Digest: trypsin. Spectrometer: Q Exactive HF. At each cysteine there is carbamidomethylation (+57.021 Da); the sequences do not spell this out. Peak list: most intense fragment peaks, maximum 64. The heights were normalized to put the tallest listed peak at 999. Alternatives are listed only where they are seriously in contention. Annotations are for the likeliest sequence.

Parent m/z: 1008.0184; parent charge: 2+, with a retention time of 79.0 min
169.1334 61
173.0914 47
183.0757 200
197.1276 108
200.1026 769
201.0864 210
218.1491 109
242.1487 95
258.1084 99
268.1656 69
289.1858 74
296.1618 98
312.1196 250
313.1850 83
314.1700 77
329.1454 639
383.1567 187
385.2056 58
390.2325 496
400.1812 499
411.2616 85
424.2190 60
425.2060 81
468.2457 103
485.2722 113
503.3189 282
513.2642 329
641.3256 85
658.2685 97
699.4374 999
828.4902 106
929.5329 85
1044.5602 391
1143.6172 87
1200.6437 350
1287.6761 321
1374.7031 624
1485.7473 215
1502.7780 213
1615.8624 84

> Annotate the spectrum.
218.1491 → y2
289.1858 → y3
390.2325 → y4
503.3189 → y5
699.4374 → y7
828.4902 → y8
929.5329 → y9
1044.5602 → y10
1143.6172 → y11
1200.6437 → y12
1287.6761 → y13
1374.7031 → y14
1502.7780 → y15
1615.8624 → y16
200.1026 → b2
329.1454 → b3
400.1812 → b4
513.2642 → b5
641.3256 → b6
1485.7473 → y15-17
183.0757 → b2-17
312.1196 → b3-17
383.1567 → b4-17
485.2722 → a5
169.1334 → PV-28 internal
173.0914 → TA internal
197.1276 → PV internal
201.0864 → EA internal
242.1487 → LQ internal
258.1084 → QE internal
296.1618 → EAL-18 internal
313.1850 → ALQ internal
314.1700 → EAL internal
411.2616 → PVIT internal

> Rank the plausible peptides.
1. AQEALQSSGVDTEPVITAAK (prob. 99%)

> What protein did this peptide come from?
Rhodanese domain-containing protein (LOC100806845, I1K180), residues 142 to 161.

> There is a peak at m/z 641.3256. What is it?
The ion b6 gives the peak at m/z 641.3256; it corresponds to the first 6 residues (AQEALQ), charge 1+.

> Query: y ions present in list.
y2, y3, y4, y5, y7, y8, y9, y10, y11, y12, y13, y14, y15 and y16.